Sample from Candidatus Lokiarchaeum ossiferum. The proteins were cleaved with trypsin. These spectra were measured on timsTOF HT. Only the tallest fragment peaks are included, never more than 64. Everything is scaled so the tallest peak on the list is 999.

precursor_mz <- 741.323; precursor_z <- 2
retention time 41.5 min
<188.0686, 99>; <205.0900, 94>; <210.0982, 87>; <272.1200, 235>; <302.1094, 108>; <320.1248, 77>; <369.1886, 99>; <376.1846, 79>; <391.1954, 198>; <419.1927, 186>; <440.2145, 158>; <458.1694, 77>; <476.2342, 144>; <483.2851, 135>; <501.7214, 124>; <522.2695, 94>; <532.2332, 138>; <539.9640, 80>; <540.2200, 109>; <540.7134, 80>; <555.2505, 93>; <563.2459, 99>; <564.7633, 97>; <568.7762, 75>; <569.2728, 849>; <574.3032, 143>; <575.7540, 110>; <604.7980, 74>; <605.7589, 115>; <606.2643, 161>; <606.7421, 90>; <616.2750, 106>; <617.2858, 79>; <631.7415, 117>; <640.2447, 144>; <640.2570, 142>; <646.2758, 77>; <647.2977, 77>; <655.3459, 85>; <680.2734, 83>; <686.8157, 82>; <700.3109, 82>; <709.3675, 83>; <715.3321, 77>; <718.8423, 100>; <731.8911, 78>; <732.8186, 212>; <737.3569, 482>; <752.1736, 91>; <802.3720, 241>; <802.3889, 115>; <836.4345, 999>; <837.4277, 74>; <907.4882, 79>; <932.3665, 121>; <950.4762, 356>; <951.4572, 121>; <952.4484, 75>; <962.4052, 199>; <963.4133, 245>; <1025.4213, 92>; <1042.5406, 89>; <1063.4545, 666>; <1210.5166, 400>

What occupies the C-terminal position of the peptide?
Leucine or isoleucine, symbol L/I.

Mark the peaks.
{"616.2750": "y5", "715.3321": "y6", "802.3720": "y7", "962.4052": "y8", "1063.4545": "y9", "532.2332": "y9(2+)", "1210.5166": "y10", "605.7589": "y10(2+)", "272.1200": "b3", "419.1927": "b4", "680.2734": "b6", "640.2570": "b11(2+)", "391.1954": "a4", "732.8186": "prec-17(2+)", "606.2643": "y10(2+)+i"}

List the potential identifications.
1) GDVFTC(+57.02)SVM(+15.99)HEAL	fairly confident
2) GDVFTC(+57.02)SVMH(+15.99)EAL	doubtful
Positional isomers that this scan does not fully resolve.

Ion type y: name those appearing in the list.
y5, y6, y7, y8, y9 and y10.